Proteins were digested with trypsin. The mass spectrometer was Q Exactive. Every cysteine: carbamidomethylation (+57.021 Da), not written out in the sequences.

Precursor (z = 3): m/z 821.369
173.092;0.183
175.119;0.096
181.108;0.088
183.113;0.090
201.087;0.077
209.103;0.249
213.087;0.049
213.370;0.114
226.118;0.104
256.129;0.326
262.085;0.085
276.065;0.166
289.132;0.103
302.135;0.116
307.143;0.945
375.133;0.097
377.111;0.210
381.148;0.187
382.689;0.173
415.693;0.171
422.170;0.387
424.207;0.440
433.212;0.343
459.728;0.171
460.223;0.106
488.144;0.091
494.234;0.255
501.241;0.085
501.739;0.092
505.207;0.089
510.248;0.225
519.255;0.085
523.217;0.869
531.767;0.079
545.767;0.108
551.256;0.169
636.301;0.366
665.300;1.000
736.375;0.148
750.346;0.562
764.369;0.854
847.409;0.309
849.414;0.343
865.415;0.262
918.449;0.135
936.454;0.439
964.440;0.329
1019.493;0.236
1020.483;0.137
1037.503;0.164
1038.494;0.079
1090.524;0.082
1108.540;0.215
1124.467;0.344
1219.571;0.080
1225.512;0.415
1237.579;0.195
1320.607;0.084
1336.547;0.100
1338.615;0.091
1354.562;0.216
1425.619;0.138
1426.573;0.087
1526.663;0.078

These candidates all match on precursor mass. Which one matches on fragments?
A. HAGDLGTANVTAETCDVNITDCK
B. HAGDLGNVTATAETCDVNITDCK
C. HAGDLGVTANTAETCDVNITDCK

Which one? B, HAGDLGNVTATAETCDVNITDCK. In terms of matched b and y ions, the counts are 22 for A, 24 for B and 22 for C.

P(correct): 99%
Annotation:
ion	m/z
y_2	307.143
y_3	422.170
y_4	523.217
y_5	636.301
y_6	750.346
y_7	849.414
y_8	964.440
y_9	1124.467
y_10	1225.512
y_11	1354.562
b_2	209.103
b_4	381.148
b_5	494.234
b_6	551.256
b_7	665.300
b_8	764.369
b_8++	382.689
b_9	865.415
b_9++	433.212
b_10	936.454
b_11	1037.503
b_11++	519.255
b_12	1108.540
b_13	1237.579
y_2-H2O	289.132
y_4-H2O	505.207
y_11-H2O	1336.547
b_9-H2O	847.409
b_9-H2O++	424.207
b_10-H2O	918.449
b_10-H2O++	459.728
b_11-H2O	1019.493
b_11-NH3	1020.483
b_11-H2O++	510.248
b_12-H2O	1090.524
b_12-H2O++	545.767
b_13-H2O	1219.571
b_14-H2O	1320.607
a_2	181.108
a_8	736.375
int TA	173.092
int AE	201.087
int TC	262.085
int CD	276.065
int TAE	302.135
int CDV	375.133
int TCD	377.111